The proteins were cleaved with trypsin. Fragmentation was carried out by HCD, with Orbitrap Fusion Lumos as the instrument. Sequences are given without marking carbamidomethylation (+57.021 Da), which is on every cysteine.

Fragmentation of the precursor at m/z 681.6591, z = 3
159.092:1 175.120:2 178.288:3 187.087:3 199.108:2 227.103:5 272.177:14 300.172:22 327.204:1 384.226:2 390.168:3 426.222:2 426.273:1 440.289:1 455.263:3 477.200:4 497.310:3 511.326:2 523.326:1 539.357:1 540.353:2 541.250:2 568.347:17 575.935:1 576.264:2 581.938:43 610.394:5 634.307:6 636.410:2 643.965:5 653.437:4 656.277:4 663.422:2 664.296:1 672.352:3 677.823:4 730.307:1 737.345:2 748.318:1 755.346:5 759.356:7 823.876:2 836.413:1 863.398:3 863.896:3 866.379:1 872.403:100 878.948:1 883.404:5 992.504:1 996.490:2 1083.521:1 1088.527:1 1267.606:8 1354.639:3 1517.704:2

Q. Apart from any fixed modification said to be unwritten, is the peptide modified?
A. Nope.

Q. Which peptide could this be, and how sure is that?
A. IWPEYSPSSLQVDDNHR
Probability: 99%
Other contenders: none close

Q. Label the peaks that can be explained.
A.
y15++ 872.403
y15+++ 581.938
b2+ 300.172
a2+ 272.177
y11+ 1267.606
y13++ 759.356
y11++ 634.307
y6+ 755.346
int(PE) 227.103
y16+++ 643.965
y7+ 883.404
y5+ 656.277
y12++ 677.823
int(PEYS) 477.200
y15-NH3++ 863.896
int(PEY) 390.168
y15-H2O++ 863.398
y12+ 1354.639
y4+ 541.250
y14++ 823.876
int(PE-CO) 199.108
y13+ 1517.704
y3+ 426.222
y1+ 175.120
y8+ 996.490
y9+ 1083.521
Imm-W 159.092
y7-NH3+ 866.379